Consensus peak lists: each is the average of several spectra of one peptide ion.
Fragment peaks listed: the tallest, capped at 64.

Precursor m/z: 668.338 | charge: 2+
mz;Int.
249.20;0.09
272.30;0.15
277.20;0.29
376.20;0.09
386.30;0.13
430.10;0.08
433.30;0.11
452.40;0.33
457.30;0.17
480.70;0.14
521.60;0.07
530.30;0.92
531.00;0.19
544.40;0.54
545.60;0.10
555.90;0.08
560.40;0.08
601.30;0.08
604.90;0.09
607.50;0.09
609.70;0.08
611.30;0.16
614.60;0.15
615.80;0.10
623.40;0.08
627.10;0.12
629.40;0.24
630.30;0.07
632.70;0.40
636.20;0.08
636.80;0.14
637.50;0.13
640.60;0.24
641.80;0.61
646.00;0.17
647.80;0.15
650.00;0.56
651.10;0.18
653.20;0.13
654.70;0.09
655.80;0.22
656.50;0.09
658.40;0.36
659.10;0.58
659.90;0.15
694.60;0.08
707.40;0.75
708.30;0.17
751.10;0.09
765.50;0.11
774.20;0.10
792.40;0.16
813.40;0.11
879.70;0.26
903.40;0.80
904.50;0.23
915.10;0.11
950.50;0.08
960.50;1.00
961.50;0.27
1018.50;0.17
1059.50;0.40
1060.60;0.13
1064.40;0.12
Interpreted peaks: 249.20 [a2], 272.30 [y2], 277.20 [b2], 376.20 [b3], 386.30 [y3], 433.30 [b4], 452.40 [y8^2], 457.30 [y4], 521.60 [y10-H2O^2], 530.30 [b5], 544.40 [y5], 545.60 [y5+i], 611.30 [b6-H2O], 629.40 [b6], 630.30 [b6+i], 659.10 [precursor-H2O^2], 707.40 [y6], 708.30 [y6+i], 792.40 [b7], 903.40 [y8], 904.50 [y8+i], 950.50 [b9], 960.50 [y9], 961.50 [y9+i], 1059.50 [y10], 1060.60 [y10+i]
Peptide call: FEVGPVYSANPR
Est. probability: 0.99
PTMs: none
Formula: C61H90N16O18
Organism: Schizosaccharomyces pombe
Order taken from the database: F1-E2, P11-R12

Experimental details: Source organism: Schizosaccharomyces pombe. Fragmentation was carried out by CID. Fragment masses are of low resolution, good to about 0.5 m/z.